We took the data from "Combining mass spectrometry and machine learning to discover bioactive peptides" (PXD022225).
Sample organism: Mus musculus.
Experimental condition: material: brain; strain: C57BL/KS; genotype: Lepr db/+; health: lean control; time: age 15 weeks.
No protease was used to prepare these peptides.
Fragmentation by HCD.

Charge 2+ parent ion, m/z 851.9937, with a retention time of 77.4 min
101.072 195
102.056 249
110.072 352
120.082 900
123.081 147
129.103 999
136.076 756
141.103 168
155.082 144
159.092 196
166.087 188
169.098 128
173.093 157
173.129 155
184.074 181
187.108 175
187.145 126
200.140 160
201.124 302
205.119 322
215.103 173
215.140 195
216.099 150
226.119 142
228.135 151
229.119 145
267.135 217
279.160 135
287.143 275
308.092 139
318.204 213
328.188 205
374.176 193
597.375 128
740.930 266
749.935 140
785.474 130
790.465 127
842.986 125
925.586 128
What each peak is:
y2 205.12
b2 215.10
b3 328.19
b5 597.38
b8 925.59
b14^2 749.94
b14-H2O^2 740.93
b15-H2O^2 790.47
a2 187.11
p-H2O^2 842.99
Possible peptides:
* (ac)-ATLLRSKLTNVATSVS, 90%
PTMs: acetylation on the N-terminus; Elemental formula: C73H131N21O25; Calculated mass: 1701.9625 Da; Matched intensity: 19%; Protein match: Vesicular inhibitory amino acid transporter (Slc32a1, O35633); Residues: 2-17; Protein's organism: Mus musculus; Order not shown by the fragments: A1-T2, L4-R5, S6-L8, T9-S14, V15-S16